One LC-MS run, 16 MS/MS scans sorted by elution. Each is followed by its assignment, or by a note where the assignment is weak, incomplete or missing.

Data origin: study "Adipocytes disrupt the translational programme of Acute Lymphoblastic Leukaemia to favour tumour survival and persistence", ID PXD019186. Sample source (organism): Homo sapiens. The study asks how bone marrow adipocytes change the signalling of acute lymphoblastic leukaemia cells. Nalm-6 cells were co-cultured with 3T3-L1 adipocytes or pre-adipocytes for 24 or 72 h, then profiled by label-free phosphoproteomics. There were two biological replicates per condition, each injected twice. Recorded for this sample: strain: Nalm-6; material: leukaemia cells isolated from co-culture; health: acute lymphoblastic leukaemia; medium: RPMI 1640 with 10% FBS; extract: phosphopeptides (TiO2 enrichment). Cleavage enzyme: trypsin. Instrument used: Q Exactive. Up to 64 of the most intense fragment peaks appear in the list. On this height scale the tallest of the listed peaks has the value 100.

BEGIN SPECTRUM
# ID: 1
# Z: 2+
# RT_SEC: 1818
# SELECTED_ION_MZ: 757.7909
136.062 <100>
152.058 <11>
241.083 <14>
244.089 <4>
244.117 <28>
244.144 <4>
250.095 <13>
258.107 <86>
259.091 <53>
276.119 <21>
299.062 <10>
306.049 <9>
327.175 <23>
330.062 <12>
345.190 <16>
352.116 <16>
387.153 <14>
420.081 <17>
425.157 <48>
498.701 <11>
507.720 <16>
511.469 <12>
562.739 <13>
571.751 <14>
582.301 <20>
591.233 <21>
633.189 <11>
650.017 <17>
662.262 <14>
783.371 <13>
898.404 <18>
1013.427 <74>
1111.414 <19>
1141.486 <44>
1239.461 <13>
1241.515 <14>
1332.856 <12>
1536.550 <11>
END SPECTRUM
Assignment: SRT(ph)PSASNDDQQE
ID confidence: 75%
Lower-ranked matches: S(ph)RTPSASNDDQQE (15%); SRTPS(ph)ASNDDQQE (5%)
Too few site-determining ions to place the modification firmly.
What each peak is (top candidate): b2 at 244.14 | y2-H2O at 258.11 | y2-NH3 at 259.09 | y2 at 276.12 | b3-H3PO4 at 327.18 | y3-NH3 at 387.15 | b3 at 425.16 | b9²⁺ at 498.70 | b6-H3PO4 at 582.30 | b5-H2O at 591.23 | b6-H2O at 662.26 | b8-H3PO4 at 783.37 | b9-H3PO4 at 898.40 | b10-H3PO4 at 1013.43 | b10 at 1111.41 | b11-H3PO4 at 1141.49 | b11 at 1239.46

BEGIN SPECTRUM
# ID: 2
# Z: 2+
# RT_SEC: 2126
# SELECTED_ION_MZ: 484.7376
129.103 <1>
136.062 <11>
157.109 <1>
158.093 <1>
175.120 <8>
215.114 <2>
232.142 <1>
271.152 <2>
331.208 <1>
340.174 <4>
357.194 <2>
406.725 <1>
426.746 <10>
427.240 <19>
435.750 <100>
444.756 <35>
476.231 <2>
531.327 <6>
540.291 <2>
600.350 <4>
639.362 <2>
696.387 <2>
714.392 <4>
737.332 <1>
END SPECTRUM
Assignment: RNS(ph)SIVGR
ID confidence: 99%
Monoisotopic mass: 967.4600 Da
Intensity explained: 65%
Cleavages seen: 5 of 7
What each peak is: y1-H2O at 157.11 | y1-NH3 at 158.09 | y1 at 175.12 | y2-NH3 at 215.11 | y2 at 232.14 | b2 at 271.15 | y3 at 331.21 | b3-H3PO4 at 340.17 | prec-H3PO4²⁺ at 435.75 | prec-NH3²⁺ at 476.23 | y5 at 531.33 | b5-H3PO4 at 540.29 | y6-H3PO4 at 600.35 | b6-H3PO4 at 639.36 | b7-H3PO4 at 696.39 | y7-H3PO4 at 714.39 | b6 at 737.33

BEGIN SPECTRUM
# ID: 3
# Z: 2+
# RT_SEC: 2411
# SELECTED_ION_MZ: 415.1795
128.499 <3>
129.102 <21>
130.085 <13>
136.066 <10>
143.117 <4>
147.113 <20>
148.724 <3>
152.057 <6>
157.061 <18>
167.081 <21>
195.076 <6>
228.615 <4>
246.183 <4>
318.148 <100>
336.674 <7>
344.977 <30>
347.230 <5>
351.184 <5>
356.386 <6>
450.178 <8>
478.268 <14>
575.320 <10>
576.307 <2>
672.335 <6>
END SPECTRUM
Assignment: SS(ph)PMTVK
ID confidence: 85%
Lower-ranked matches: S(ph)SPMTVK (15%)
Too few site-determining ions to place the modification firmly.
Monoisotopic mass: 828.3453 Da
Intensity explained: 32%
Cleavages seen: 5 of 6
What each peak is (top candidate): y1-H2O at 129.10 | y1-NH3 at 130.09 | y1 at 147.11 | b2-H3PO4 at 157.06 | y2 at 246.18 | y3 at 347.23 | y4 at 478.27 | y5 at 575.32

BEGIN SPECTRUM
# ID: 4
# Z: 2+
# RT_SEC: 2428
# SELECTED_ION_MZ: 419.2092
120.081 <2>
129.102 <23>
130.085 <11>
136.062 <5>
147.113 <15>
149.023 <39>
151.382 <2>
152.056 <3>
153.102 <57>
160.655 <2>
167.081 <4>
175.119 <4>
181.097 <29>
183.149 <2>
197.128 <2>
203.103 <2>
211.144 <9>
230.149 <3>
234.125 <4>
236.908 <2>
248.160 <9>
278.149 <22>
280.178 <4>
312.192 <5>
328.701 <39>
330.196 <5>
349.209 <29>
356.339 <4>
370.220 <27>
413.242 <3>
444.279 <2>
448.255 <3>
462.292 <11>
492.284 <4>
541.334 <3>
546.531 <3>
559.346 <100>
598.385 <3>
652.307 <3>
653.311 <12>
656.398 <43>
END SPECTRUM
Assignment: T(ph)PPITTK
ID confidence: 99%
Monoisotopic mass: 836.4045 Da
Intensity explained: 72%
Cleavages seen: 6 of 6
What each peak is: y1-H2O at 129.10 | y1-NH3 at 130.09 | y1 at 147.11 | b2-H3PO4 at 181.10 | int PI-CO at 183.15 | int TT at 203.10 | int PI at 211.14 | y2-H2O at 230.15 | y2 at 248.16 | b3-H3PO4 at 278.15 | y5²⁺ at 280.18 | int PIT at 312.19 | y6²⁺ at 328.70 | y3 at 349.21 | prec-H3PO4²⁺ at 370.22 | int PITT at 413.24 | y4-H2O at 444.28 | y4 at 462.29 | b5-H3PO4 at 492.28 | y5-H2O at 541.33 | y5 at 559.35 | y6 at 656.40

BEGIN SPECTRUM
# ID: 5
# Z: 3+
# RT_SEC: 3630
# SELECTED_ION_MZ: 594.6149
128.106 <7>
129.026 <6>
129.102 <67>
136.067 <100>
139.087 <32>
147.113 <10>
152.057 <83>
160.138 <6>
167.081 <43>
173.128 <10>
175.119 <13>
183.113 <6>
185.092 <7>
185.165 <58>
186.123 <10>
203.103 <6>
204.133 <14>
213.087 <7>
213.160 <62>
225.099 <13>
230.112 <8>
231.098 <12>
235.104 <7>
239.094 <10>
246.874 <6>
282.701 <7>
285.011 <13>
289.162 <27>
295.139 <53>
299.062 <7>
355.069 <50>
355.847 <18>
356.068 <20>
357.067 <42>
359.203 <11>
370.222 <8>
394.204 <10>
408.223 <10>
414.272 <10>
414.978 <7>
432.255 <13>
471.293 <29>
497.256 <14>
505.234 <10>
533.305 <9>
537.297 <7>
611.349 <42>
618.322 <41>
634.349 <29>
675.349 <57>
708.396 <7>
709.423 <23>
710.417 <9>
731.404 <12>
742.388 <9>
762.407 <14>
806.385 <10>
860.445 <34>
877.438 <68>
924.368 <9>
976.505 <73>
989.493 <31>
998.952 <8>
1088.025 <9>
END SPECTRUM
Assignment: S(ph)PQVKPASTMGM(ox)GPLGK
ID confidence: 65%
Lower-ranked matches: SPQVKPAS(ph)TMGM(ox)GPLGK (25%); SPQVKPAST(ph)MGM(ox)GPLGK (10%)
Too few site-determining ions to place the modification firmly.
What each peak is (top candidate): y1-H2O at 129.10 | y1 at 147.11 | b2-H3PO4 at 167.08 | y2-H2O at 186.12 | y2 at 204.13 | b3-H3PO4 at 295.14 | b4-H3PO4 at 394.20 | y4 at 414.27 | y5 at 471.29 | y7-CH4SO at 611.35 | y6 at 618.32 | y7 at 675.35 | y8-CH4SO at 742.39 | y8 at 806.39

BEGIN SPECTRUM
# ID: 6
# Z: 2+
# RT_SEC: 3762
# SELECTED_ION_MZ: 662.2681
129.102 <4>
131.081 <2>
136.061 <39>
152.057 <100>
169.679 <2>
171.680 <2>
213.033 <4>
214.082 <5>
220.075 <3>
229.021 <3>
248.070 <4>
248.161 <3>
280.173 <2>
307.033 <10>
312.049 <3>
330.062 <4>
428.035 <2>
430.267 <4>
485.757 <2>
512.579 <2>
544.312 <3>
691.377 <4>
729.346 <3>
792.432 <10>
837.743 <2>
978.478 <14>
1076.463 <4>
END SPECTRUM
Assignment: SC(cam)GETFNS(ph)ITK
ID confidence: 95%
Monoisotopic mass: 1322.5214 Da
Intensity explained: 21%
Cleavages seen: 2 of 10
What each peak is: y1-H2O at 129.10 | a2 at 220.08 | b2 at 248.07 | y2 at 248.16 | y4-H3PO4 at 430.27 | y5-H3PO4 at 544.31 | y6-H3PO4 at 691.38 | y7-H3PO4 at 792.43 | y9-H3PO4 at 978.48 | y9 at 1076.46

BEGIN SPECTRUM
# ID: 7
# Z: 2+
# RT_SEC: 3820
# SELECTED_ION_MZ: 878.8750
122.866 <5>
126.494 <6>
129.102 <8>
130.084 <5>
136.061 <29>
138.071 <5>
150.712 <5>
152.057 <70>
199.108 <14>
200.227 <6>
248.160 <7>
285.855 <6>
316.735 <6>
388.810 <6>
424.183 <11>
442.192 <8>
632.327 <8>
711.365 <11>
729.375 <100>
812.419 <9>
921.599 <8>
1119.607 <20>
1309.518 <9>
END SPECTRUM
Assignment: TPSSS(ph)PPIT(ph)PPASETK
ID confidence: 60%
Lower-ranked matches: TPSS(ph)SPPIT(ph)PPASETK (15%); TPS(ph)SSPPIT(ph)PPASETK (10%)
Too few site-determining ions to place the modification firmly.
What each peak is (top candidate): y1-H2O at 129.10 | y1-NH3 at 130.08 | b2 at 199.11 | y2 at 248.16 | b5-H3PO4 at 442.19 | y6 at 632.33 | y7-H2O at 711.37 | y7 at 729.38 | y8-H3PO4 at 812.42 | y11-H3PO4 at 1119.61

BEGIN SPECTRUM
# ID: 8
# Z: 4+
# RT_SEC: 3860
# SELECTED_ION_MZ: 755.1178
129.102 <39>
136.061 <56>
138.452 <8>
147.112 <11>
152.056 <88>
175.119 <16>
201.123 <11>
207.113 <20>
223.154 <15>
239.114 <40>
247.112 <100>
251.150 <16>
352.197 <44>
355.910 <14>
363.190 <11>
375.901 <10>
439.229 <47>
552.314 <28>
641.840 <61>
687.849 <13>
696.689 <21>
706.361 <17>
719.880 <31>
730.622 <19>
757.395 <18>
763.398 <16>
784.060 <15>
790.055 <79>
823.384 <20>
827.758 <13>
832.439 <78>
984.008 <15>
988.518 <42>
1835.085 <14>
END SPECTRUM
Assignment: VTTHIPQT(ph)PVRPETPNRT(ph)PSATLSEK
ID confidence: 70%
Lower-ranked matches: VTTHIPQTPVRPET(ph)PNRT(ph)PSATLSEK (10%)
Too few site-determining ions to place the modification firmly.
What each peak is (top candidate): y1-H2O at 129.10 | y1 at 147.11 | b2 at 201.12 | int THI at 352.20 | y3 at 363.19 | b4 at 439.23 | b5 at 552.31 | y12-H3PO4²⁺ at 641.84 | prec-H3PO4⁴⁺ at 730.62 | y8 at 832.44

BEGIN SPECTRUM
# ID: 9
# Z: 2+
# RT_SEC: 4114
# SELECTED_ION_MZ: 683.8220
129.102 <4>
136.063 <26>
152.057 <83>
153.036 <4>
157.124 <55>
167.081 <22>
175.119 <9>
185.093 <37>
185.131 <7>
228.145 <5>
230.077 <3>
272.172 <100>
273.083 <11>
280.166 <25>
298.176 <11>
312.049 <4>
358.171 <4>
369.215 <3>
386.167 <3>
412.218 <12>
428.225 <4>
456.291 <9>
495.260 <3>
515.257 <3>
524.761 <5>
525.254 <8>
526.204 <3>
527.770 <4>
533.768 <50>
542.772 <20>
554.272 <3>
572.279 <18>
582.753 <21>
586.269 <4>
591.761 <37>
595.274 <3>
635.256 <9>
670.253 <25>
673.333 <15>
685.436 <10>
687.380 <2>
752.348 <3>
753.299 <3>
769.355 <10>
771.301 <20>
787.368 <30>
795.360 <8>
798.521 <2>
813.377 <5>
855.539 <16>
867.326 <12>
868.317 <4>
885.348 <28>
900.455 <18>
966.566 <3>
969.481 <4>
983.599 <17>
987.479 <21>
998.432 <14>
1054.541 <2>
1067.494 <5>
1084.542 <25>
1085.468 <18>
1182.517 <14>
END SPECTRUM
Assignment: ALPSLNTGSSS(ph)PR
ID confidence: 90%
Lower-ranked matches: ALPSLNTGSS(ph)SPR (10%)
Too few site-determining ions to place the modification firmly.
Monoisotopic mass: 1365.6290 Da
Intensity explained: 60%
Cleavages seen: 9 of 12
What each peak is (top candidate): int PS-H2O at 167.08 | y1 at 175.12 | int PS at 185.09 | b2 at 185.13 | y2 at 272.17 | int LPS-H2O at 280.17 | int LPS at 298.18 | b4 at 369.22 | int PSLN at 412.22 | y4-H3PO4 at 428.23 | y5-H3PO4 at 515.26 | y4 at 526.20 | y11-H3PO4²⁺ at 542.77 | y6-H3PO4 at 572.28 | y11-H2O²⁺ at 582.75 | y11²⁺ at 591.76 | y6 at 670.25 | y7-H3PO4 at 673.33 | y7-H2O at 753.30 | y7 at 771.30 | y8-H3PO4 at 787.37 | y8-H2O at 867.33 | y8-NH3 at 868.32 | y8 at 885.35 | y9-H3PO4 at 900.46 | y10-H3PO4 at 987.48 | y9 at 998.43 | y11-H3PO4 at 1084.54 | y10 at 1085.47 | y11 at 1182.52

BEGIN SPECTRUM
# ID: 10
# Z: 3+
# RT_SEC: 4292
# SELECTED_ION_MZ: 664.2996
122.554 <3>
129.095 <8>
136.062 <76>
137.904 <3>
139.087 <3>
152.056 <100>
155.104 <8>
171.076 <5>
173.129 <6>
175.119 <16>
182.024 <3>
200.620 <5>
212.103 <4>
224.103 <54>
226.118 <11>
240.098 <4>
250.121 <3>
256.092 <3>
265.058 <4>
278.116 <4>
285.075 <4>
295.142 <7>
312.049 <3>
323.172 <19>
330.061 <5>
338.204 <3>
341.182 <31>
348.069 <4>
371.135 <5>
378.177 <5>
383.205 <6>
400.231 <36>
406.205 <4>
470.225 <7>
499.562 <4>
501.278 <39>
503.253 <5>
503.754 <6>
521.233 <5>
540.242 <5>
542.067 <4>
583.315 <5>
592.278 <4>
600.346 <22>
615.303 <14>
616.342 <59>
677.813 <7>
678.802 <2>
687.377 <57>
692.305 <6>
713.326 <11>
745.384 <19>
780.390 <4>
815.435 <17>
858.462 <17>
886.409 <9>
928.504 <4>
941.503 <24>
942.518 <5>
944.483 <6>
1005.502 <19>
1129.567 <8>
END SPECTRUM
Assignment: (pyro)-QGSITS(ph)PQANEQSVTPQR
ID confidence: 95%
Monoisotopic mass: 1989.8793 Da
Intensity explained: 27%
Cleavages seen: 10 of 17
What each peak is: y1 at 175.12 | y3²⁺ at 200.62 | b3 at 256.09 | y3-NH3 at 383.21 | y3 at 400.23 | b5 at 470.23 | y4 at 501.28 | int PQANE at 540.24 | y5-NH3 at 583.32 | y5 at 600.35 | y6 at 687.38 | y7 at 815.44 | y8 at 944.48 | y10 at 1129.57

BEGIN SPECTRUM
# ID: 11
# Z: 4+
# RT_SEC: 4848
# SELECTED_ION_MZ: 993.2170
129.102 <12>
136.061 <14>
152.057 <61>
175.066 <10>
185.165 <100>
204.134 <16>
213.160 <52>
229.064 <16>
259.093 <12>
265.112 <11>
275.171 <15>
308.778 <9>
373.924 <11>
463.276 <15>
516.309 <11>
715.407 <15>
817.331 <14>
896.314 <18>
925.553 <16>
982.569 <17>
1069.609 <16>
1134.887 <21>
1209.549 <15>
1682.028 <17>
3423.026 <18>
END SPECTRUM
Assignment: VLEESSIENQDVSQERPHS(ph)NGELQDSGPLAQQLAGK
ID confidence: 15%
Lower-ranked matches: VLEESSIENQDVS(ph)QERPHSNGELQDSGPLAQQLAGK (15%); VLEESS(ph)IENQDVSQERPHSNGELQDSGPLAQQLAGK (15%); VLEES(ph)SIENQDVSQERPHSNGELQDSGPLAQQLAGK (15%)
Too few site-determining ions to place the modification firmly.
What each peak is (top candidate): y1-H2O at 129.10 | a2 at 185.17 | y2 at 204.13 | b2 at 213.16 | int EE at 259.09 | y3 at 275.17 | y9²⁺ at 463.28 | y5 at 516.31 | y7 at 715.41 | y9 at 925.55 | y10 at 982.57 | y11 at 1069.61

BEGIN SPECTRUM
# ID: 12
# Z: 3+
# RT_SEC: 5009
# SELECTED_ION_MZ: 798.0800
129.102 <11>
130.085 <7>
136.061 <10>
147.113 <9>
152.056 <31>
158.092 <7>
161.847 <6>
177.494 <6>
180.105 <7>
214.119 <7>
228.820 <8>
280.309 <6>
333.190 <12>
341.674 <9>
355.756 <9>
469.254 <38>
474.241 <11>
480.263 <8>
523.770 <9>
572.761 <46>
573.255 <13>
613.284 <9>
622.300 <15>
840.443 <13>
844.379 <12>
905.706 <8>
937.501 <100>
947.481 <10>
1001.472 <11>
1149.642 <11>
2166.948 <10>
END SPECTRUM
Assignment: SPRPAS(ph)PASNVVVLPSGSTVYVK
ID confidence: 55%
Lower-ranked matches: S(ph)PRPASPASNVVVLPSGSTVYVK (30%)
Too few site-determining ions to place the modification firmly.
What each peak is (top candidate): y1-H2O at 129.10 | y1-NH3 at 130.09 | y1 at 147.11 | int NV at 214.12 | y9²⁺ at 469.25 | b10-H3PO4²⁺ at 474.24 | b11-H3PO4²⁺ at 523.77 | b11²⁺ at 572.76 | b12-H2O²⁺ at 613.28 | b12²⁺ at 622.30 | y8 at 840.44 | b8 at 844.38 | y9 at 937.50 | b10-H3PO4 at 947.48 | y11 at 1149.64

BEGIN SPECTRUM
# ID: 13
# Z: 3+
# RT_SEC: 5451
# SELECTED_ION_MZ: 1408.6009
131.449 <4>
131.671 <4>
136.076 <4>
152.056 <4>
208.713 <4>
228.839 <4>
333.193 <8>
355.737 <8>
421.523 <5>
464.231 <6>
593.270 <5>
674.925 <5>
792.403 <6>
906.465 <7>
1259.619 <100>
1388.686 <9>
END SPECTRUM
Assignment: YGTELNQGDMKPPSYDS(ph)DEGNETEVQPQQNSQLMWK
ID confidence: 15%
Lower-ranked matches: YGTELNQGDMKPPS(ph)YDSDEGNETEVQPQQNSQLMWK (15%); YGTELNQGDMKPPSYDSDEGNET(ph)EVQPQQNSQLMWK (10%); YGT(ph)ELNQGDMKPPSYDSDEGNETEVQPQQNSQLMWK (5%)
Too few site-determining ions to place the modification firmly.
What each peak is (top candidate): Y immonium at 136.08 | y2 at 333.19 | y3 at 464.23 | y6 at 792.40 | y10 at 1259.62

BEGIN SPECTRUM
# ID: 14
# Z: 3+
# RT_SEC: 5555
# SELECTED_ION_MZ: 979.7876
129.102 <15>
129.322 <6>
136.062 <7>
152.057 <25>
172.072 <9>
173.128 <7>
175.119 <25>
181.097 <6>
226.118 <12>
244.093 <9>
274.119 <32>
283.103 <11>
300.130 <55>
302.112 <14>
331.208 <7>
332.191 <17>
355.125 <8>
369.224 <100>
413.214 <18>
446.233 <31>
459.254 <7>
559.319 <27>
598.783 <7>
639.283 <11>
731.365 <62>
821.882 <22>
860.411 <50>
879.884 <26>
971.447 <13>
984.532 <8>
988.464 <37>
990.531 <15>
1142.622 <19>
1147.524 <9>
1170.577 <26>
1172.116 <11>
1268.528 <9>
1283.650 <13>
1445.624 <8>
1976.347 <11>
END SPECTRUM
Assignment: NGQLSTINGVAEQDELS(ph)LQEGDLNGQK
ID confidence: 90%
Monoisotopic mass: 2936.3401 Da
Intensity explained: 50%
Cleavages seen: 10 of 26
What each peak is: y1-H2O at 129.10 | b2 at 172.07 | int QD at 244.09 | b3-NH3 at 283.10 | b3 at 300.13 | y3 at 332.19 | b4 at 413.21 | y4 at 446.23 | y5 at 559.32 | y7 at 731.37 | y8 at 860.41 | y9-NH3 at 971.45 | y9 at 988.46 | y11-H3PO4 at 1170.58 | y11 at 1268.53 | y12-H3PO4 at 1283.65

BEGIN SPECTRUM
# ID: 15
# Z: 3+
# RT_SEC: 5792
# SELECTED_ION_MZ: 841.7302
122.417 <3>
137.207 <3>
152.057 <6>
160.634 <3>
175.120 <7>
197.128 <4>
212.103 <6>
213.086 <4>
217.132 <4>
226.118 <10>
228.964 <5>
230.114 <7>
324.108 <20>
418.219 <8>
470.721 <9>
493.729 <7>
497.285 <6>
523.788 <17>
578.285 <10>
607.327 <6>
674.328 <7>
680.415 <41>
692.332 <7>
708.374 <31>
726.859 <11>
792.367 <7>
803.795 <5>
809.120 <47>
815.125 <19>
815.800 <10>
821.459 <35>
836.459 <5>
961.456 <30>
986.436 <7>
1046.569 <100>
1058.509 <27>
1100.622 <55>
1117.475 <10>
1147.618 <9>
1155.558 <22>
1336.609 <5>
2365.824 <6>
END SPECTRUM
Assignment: EQTLHT(ph)PVMMQTPQLTSTIMR
ID confidence: 65%
Lower-ranked matches: EQT(ph)LHTPVMMQTPQLTSTIMR (25%)
Too few site-determining ions to place the modification firmly.
What each peak is (top candidate): y1 at 175.12 | a2 at 230.11 | y9²⁺ at 523.79 | y5 at 607.33 | b6-H3PO4 at 692.33 | y6 at 708.37 | y7 at 821.46 | b8 at 986.44 | y9 at 1046.57 | b9 at 1117.48 | y10 at 1147.62

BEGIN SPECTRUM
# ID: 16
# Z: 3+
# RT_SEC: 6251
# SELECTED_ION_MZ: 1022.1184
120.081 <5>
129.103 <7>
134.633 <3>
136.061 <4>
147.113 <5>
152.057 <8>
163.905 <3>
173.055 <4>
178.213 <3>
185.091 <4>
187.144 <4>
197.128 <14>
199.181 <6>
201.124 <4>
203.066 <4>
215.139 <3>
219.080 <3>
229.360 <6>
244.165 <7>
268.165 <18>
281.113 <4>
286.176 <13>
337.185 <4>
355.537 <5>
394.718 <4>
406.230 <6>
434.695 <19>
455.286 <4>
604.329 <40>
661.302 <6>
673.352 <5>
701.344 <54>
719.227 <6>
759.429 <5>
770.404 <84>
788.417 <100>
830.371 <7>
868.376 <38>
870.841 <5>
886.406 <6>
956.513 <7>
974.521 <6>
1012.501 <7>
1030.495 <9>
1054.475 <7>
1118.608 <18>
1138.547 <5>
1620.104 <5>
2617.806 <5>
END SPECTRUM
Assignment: LTALNDSSLDLSMDSDNSMSVPS(ph)PTSATK
ID confidence: 90%
Monoisotopic mass: 3063.3301 Da
Intensity explained: 50%
Cleavages seen: 8 of 28
What each peak is: y1-H2O at 129.10 | y1 at 147.11 | a2 at 187.14 | b2-H2O at 197.13 | int SL at 201.12 | int DS at 203.07 | b2 at 215.14 | int SM at 219.08 | b3-H2O at 268.17 | b3 at 286.18 | y7-H3PO4²⁺ at 337.19 | y4 at 406.23 | y8²⁺ at 434.70 | y6 at 604.33 | y7-H3PO4 at 673.35 | y8-H3PO4 at 770.40 | y8 at 868.38 | y10-H3PO4 at 956.51 | b10-H2O at 1012.50 | b10 at 1030.50 | y10 at 1054.48